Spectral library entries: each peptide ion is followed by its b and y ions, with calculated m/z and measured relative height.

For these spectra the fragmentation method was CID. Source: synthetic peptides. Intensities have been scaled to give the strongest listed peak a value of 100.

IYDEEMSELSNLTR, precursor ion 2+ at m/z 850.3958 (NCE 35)
276.167 11 y2
277.155 4 b2
389.251 17 y3
392.182 7 b3
416.730 1 y7^2
460.246 5 y8^2
503.294 46 y4
521.224 8 b4
590.287 100 y10^2
590.326 100 y5
650.267 16 b5
703.410 68 y6
712.322 17 y12^2
781.307 27 b6
832.452 62 y7
868.339 6 b7
919.484 72 y8
997.382 30 b8
1050.525 46 y9
1110.466 42 b9
1179.567 36 y10
1197.498 15 b10
1308.610 11 y11
1311.541 8 b11
1423.637 24 y12
1424.625 35 b12
1525.673 12 b13
1586.700 1 y13

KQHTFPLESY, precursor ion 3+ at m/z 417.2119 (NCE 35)
129.084 1 b2^2
182.081 49 y1
197.614 1 b3^2
248.137 1 b4^2
257.161 1 b2
269.113 40 y2
370.198 1 b6^2
394.220 3 b3
398.156 2 y3
495.267 1 b4
497.237 1 y8^2
534.777 100 b9^2
561.267 1 y9^2
608.293 1 y5
642.336 2 b5
739.389 1 b6
755.361 1 y6
852.473 1 b7
856.409 1 y7
981.515 1 b8

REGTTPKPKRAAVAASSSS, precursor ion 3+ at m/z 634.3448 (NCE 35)
193.082 4 y2
280.114 2 y3
286.151 1 b2
343.172 1 b3
367.146 2 y4
385.711 2 b7^2
434.238 1 b8^2
438.183 3 y5
444.220 2 b4
498.285 5 b9^2
509.220 6 y6
545.268 27 b5
566.309 24 y12^2
576.336 8 b10^2
608.289 3 y7
642.321 1 b6
647.373 12 b12^2
678.883 5 y14^2
679.326 5 y8
696.907 51 b13^2
729.407 1 y15^2
732.426 53 b14^2
750.363 2 y9
767.944 100 b15^2
770.416 26 b7
779.931 4 y16^2
808.442 2 y17^2
811.460 40 b16^2
854.976 61 b17^2
867.468 1 b8
872.963 3 y18^2
898.492 10 b18^2
906.464 2 y10
995.563 1 b9
1034.559 1 y11
1131.612 10 y12

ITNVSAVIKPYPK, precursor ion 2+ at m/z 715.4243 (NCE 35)
215.139 2 b2
244.166 16 y2
329.182 13 b3
373.234 2 y6^2
407.229 3 y3
428.250 14 b4
458.287 3 y8^2
501.803 10 y9^2
504.282 30 y4
512.313 4 b10^2
515.282 7 b5
551.337 13 y10^2
586.320 14 b6
593.845 5 b11^2
608.358 43 y11^2
632.377 40 y5
642.372 6 b12^2
658.882 18 y12^2
685.388 45 b7
745.461 46 y6
798.472 15 b8
844.529 46 y7
915.566 29 y8
926.567 3 b9
1002.598 100 y9
1023.620 3 b10
1101.667 10 y10
1186.683 13 b11
1215.710 10 y11
1283.736 2 b12
1316.757 1 y12

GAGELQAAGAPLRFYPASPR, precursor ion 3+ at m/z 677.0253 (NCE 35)
264.150 1 y5^2
272.172 1 y2
315.130 5 b4
345.682 1 y6^2
359.204 1 y3
419.216 1 y7^2
428.214 8 b5
430.241 1 y4
497.267 6 y8^2
527.294 31 y5
553.809 1 y9^2
556.273 7 b6
596.825 3 b13^2
602.335 27 y10^2
627.310 12 b7
637.854 19 y11^2
666.365 45 y12^2
670.359 1 b14^2
690.357 3 y6
698.347 11 b8
701.883 77 y13^2
737.402 100 y14^2
751.891 28 b15^2
755.368 4 b9
800.418 1 b16^2
801.431 99 y15^2
826.405 9 b10
835.936 1 b17^2
837.425 4 y7
857.973 69 y16^2
879.452 1 b18^2
922.494 4 y17^2
923.458 2 b11
951.005 14 y18^2
986.524 1 y19^2
993.526 1 y8
1036.542 1 b12
1106.611 1 y9
1192.643 1 b13
1339.712 1 b14
1502.775 1 b15

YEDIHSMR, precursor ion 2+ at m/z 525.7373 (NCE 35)
175.119 6 y1
293.113 28 b2
306.159 8 y2
322.171 9 y5^2
373.161 2 b6^2
379.684 49 y6^2
393.191 52 y3
408.140 52 b3
444.206 20 y7^2
521.224 1 b4
530.250 12 y4
643.334 28 y5
658.283 28 b5
745.315 5 b6
758.361 100 y6
876.356 5 b7
887.404 8 y7

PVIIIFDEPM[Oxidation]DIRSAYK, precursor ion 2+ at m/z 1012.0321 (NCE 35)
310.176 23 y2
310.213 23 b3
381.213 2 y3
423.297 47 b4
468.245 7 y4
500.250 1 y8^2
536.381 31 b5
548.776 1 y9^2
613.298 2 y10^2
624.346 25 y5
683.449 19 b6
737.430 82 y6
744.345 8 y12^2
778.413 3 b13^2
798.476 69 b7
800.887 13 y13^2
852.457 10 y7
857.429 30 y14^2
857.448 30 b15^2
913.971 14 y15^2
927.519 39 b8
938.979 8 b16^2
963.506 4 y16^2
999.493 3 y8
1024.571 1 b9
1096.546 85 y9
1171.607 3 b10
1225.588 100 y10
1286.634 22 b11
1340.615 40 y11
1399.718 7 b12
1487.683 55 y12
1555.819 5 b13
1600.768 26 y13
1642.851 2 b14
1713.852 17 y14
1713.888 17 b15
1826.936 1 y15
1876.951 2 b16

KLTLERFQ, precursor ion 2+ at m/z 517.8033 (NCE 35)
147.076 3 y1
242.186 14 b2
290.148 1 y4^2
293.184 1 b5^2
294.145 4 y2
343.234 4 b3
346.690 1 y5^2
371.235 8 b6^2
397.214 2 y6^2
444.769 11 b7^2
450.246 12 y3
453.756 10 y7^2
456.318 4 b4
579.289 18 y4
585.361 5 b5
692.373 19 y5
741.462 4 b6
793.420 100 y6
888.530 24 b7
906.504 55 y7

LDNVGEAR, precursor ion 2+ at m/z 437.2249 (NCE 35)
175.119 11 y1
216.614 1 y4^2
229.118 21 b2
246.156 27 y2
266.148 1 y5^2
323.169 7 y6^2
343.161 25 b3
375.199 7 y3
380.683 3 y7^2
432.220 100 y4
442.230 4 b4
499.251 4 b5
531.289 15 y5
628.294 7 b6
645.331 45 y6
699.331 5 b7
760.358 7 y7

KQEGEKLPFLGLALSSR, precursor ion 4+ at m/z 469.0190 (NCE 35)
175.095 2 y3^2
175.119 2 y1
222.116 1 b4^2
231.637 6 y4^2
234.126 1 b6^3
257.161 1 b2
262.151 9 y2
267.156 8 y5^2
286.637 1 b5^2
304.171 1 b8^3
323.698 4 y6^2
349.183 45 y3
352.208 4 y7^2
353.194 1 b9^3
386.203 1 b3
390.889 2 b10^3
407.227 1 b7^2
408.751 1 y8^2
409.896 11 b11^3
447.591 33 b12^3
455.753 2 b8^2
462.267 40 y4
477.617 1 y13^3
482.285 1 y9^2
496.624 1 y14^3
529.287 9 b9^2
530.811 1 y10^2
533.304 25 y5
537.975 10 b15^3
566.986 1 b16^3
572.267 2 b5
582.325 1 y16^3
585.830 8 b10^2
614.340 100 b11^2
646.388 1 y6
651.401 1 y12^2
670.882 93 b12^2
700.362 1 b6
703.410 2 y7
706.401 71 b13^2
715.922 1 y13^2
744.433 1 y14^2
762.943 6 b14^2
806.459 1 b15^2
813.446 1 b7
816.494 1 y8
1057.568 1 b9

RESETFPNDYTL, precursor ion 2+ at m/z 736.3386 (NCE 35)
233.150 6 y2
286.151 1 b2
373.183 1 b3
375.674 1 b6^2
396.213 2 y3
424.201 1 b7^2
481.222 1 b8^2
502.226 7 b4
511.240 1 y4
538.736 2 b9^2
603.273 16 b5
620.267 16 b10^2
625.283 1 y5
670.791 75 b11^2
722.336 92 y6
750.342 100 b6
847.394 1 b7
869.404 12 y7
961.437 4 b8
970.452 5 y8
1076.464 12 b9
1099.494 1 y9
1186.526 1 y10
1239.528 24 b10
1340.575 1 b11

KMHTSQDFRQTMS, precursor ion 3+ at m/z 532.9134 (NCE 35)
199.104 1 b3^2
237.090 3 y2
249.628 1 b4^2
260.143 1 b2
293.144 1 b5^2
311.652 1 y5^2
338.138 1 y3
357.174 3 b6^2
385.187 1 y6^2
397.202 2 b3
414.687 8 b7^2
442.700 3 y7^2
498.249 32 b4
506.729 6 y8^2
550.245 1 y9^2
566.272 3 b9^2
585.281 2 b5
600.769 2 y10^2
622.298 3 y5
630.301 6 b10^2
669.299 3 y11^2
680.825 75 b11^2
713.340 1 b6
734.819 4 y12^2
746.345 100 b12^2
769.366 3 y6
828.367 4 b7
884.393 3 y7
975.435 1 b8
1012.452 1 y8
1099.484 1 y9
1131.536 1 b9
1200.531 1 y10
1337.590 1 y11

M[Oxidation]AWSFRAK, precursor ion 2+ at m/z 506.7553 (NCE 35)
147.113 2 y1
218.150 5 y2
219.080 17 b2
261.163 1 y4^2
304.679 1 y5^2
374.251 12 y3
397.719 33 y6^2
398.184 33 b6^2
405.159 45 b3
433.238 12 y7^2
433.703 12 b7^2
492.191 12 b4
521.319 25 y4
608.352 100 y5
639.260 1 b5
794.431 77 y6
795.361 40 b6
865.468 11 y7
866.398 16 b7